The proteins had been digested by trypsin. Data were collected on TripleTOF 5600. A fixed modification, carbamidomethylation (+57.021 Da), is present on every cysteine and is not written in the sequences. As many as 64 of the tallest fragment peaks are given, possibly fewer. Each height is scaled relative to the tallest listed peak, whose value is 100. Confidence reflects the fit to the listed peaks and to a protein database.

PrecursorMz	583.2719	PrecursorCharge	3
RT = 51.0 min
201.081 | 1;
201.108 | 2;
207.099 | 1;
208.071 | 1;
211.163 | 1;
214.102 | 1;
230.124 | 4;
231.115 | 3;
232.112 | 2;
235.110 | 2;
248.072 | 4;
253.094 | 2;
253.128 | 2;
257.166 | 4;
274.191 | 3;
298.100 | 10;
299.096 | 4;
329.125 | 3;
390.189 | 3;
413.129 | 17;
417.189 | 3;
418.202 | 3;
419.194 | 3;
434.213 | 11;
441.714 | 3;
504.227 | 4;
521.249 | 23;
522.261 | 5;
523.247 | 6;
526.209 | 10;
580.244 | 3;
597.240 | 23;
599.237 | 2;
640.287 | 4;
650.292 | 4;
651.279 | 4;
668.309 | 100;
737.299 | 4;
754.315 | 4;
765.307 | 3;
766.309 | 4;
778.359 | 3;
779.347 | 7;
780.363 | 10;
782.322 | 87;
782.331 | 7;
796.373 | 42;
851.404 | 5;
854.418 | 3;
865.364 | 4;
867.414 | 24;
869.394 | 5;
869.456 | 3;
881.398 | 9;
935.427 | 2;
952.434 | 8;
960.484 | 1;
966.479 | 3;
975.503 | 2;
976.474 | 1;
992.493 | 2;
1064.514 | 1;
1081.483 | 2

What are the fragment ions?
| m/z | ion |
|---|---|
| 274.191 | y(2) |
| 434.213 | y(3) |
| 521.249 | y(4) |
| 668.309 | y(5) |
| 796.373 | y(6) |
| 867.414 | y(7) |
| 966.479 | y(8) |
| 298.100 | b(2) |
| 413.129 | b(3) |
| 526.209 | b(4) |
| 597.240 | b(5) |
| 782.322 | b(7) |
| 881.398 | b(8) |
| 952.434 | b(9) |
| 417.189 | y(3)-NH3 |
| 504.227 | y(4)-NH3 |
| 651.279 | y(5)-NH3 |
| 778.359 | y(6)-H2O |
| 779.347 | y(6)-NH3 |
| 765.307 | b(7)-NH3 |
| 248.072 | int(SC) |
| 253.094 | int(HD) |

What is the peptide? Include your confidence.
CHDLAANVAQFSCVR [confident, 99%]

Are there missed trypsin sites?
Zero.

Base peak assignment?
The annotation at m/z 668.309 is y(5), which stands for the last 5 residues (FSCVR), charge 1+.

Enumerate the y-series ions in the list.
y2, y3, y4, y5, y6, y7 and y8.